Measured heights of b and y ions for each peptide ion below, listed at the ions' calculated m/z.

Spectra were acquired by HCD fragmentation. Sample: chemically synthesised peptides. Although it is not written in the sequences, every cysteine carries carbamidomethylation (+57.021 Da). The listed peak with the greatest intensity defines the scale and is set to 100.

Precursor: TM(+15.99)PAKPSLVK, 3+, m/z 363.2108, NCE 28
- m/z 147.1128 intensité 28 [y1]
- m/z 246.1812 intensité 8 [y2]
- m/z 249.0903 intensité 23 [b2]
- m/z 272.1787 intensité 7 [y5++]
- m/z 336.2262 intensité 4 [y6++]
- m/z 417.1802 intensité 4 [b4]
- m/z 420.2711 intensité 100 [y8++]
- m/z 446.2973 intensité 5 [y4]
- m/z 493.7888 intensité 4 [y9++]
- m/z 543.3501 intensité 41 [y5]
- m/z 671.4450 intensité 15 [y6]
- m/z 742.4822 intensité 19 [y7]

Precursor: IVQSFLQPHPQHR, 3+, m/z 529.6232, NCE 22
- m/z 175.1190 intensité 1 [y1]
- m/z 213.1598 intensité 31 [b2]
- m/z 269.1483 intensité 1 [y4++]
- m/z 312.1779 intensité 1 [y2]
- m/z 337.6777 intensité 1 [y5++]
- m/z 341.2183 intensité 11 [b3]
- m/z 386.2041 intensité 8 [y6++]
- m/z 428.2504 intensité 2 [b4]
- m/z 450.2334 intensité 5 [y7++]
- m/z 506.7754 intensité 13 [y8++]
- m/z 525.7902 intensité 1 [b9++]
- m/z 537.2892 intensité 4 [y4]
- m/z 575.3188 intensité 1 [b5]
- m/z 580.3096 intensité 12 [y9++]
- m/z 623.8256 intensité 54 [y10++]
- m/z 674.3481 intensité 1 [y5]
- m/z 687.8549 intensité 100 [y11++]
- m/z 706.8753 intensité 1 [b12++]
- m/z 737.3891 intensité 11 [y12++]
- m/z 771.4009 intensité 5 [y6]
- m/z 816.4614 intensité 1 [b7]
- m/z 899.4595 intensité 1 [y7]
- m/z 1012.5435 intensité 1 [y8]

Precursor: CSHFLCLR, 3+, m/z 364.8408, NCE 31
- m/z 175.1190 intensité 60 [y1]
- m/z 288.2030 intensité 58 [y2]
- m/z 385.1289 intensité 31 [b3]
- m/z 423.2262 intensité 12 [y6++]
- m/z 448.2337 intensité 100 [y3]
- m/z 466.7422 intensité 3 [y7++]
- m/z 532.1973 intensité 9 [b4]
- m/z 561.3177 intensité 49 [y4]
- m/z 708.3862 intensité 64 [y5]

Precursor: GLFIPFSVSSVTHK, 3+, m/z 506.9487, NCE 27
- m/z 147.1128 intensité 1 [y1]
- m/z 171.1128 intensité 7 [b2]
- m/z 284.1717 intensité 1 [y2]
- m/z 318.1812 intensité 11 [b3]
- m/z 329.6796 intensité 1 [y6++]
- m/z 379.2138 intensité 1 [y7++]
- m/z 385.2194 intensité 2 [y3]
- m/z 422.7298 intensité 1 [y8++]
- m/z 431.2653 intensité 1 [b4]
- m/z 484.2878 intensité 1 [y4]
- m/z 496.2640 intensité 2 [y9++]
- m/z 544.7904 intensité 100 [y10++]
- m/z 571.3198 intensité 2 [y5]
- m/z 601.3324 intensité 13 [y11++]
- m/z 658.3519 intensité 8 [y6]
- m/z 674.8666 intensité 4 [y12++]
- m/z 757.4203 intensité 3 [y7]
- m/z 762.4185 intensité 1 [b7]
- m/z 844.4523 intensité 13 [y8]
- m/z 991.5208 intensité 5 [y9]
- m/z 1088.5735 intensité 12 [y10]